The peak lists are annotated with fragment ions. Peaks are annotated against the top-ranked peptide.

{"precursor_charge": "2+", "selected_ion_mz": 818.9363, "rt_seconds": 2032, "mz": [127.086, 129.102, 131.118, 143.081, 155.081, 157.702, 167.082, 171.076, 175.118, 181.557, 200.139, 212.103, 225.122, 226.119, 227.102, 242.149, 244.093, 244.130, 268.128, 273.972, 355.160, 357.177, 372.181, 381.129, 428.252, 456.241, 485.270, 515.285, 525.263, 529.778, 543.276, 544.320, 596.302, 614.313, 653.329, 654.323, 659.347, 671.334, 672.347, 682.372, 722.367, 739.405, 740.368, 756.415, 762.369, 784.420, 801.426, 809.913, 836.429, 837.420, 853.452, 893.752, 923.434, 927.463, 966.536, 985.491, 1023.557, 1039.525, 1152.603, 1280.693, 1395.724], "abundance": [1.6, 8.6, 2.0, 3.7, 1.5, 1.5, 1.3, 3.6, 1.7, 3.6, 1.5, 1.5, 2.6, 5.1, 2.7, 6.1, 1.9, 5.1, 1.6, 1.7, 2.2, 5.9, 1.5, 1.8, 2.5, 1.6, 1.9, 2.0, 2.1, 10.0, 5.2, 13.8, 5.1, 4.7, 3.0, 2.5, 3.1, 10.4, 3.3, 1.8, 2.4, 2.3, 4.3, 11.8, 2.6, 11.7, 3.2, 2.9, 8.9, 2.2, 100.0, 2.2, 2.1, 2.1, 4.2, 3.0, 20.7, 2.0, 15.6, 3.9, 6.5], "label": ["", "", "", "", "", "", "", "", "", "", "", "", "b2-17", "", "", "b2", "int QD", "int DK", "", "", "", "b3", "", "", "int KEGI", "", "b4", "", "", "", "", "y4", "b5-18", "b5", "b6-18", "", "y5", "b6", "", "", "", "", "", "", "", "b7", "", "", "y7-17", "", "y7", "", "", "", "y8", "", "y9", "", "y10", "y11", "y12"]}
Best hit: IQDKEGIPPDQQRL [confident, 99%]
Modifications: none
Calculated monoisotopic mass: 1635.8580 Da
Explained intensity: 66%
Backbone bonds with an ion: 8 of 13
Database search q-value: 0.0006
Neutral mass: 1635.858 Da

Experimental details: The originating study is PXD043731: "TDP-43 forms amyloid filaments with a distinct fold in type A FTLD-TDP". The sample under study is from Homo sapiens. The proteins were cleaved with chymotrypsin. Fragmentation by HCD; spectra measured on Orbitrap Eclipse.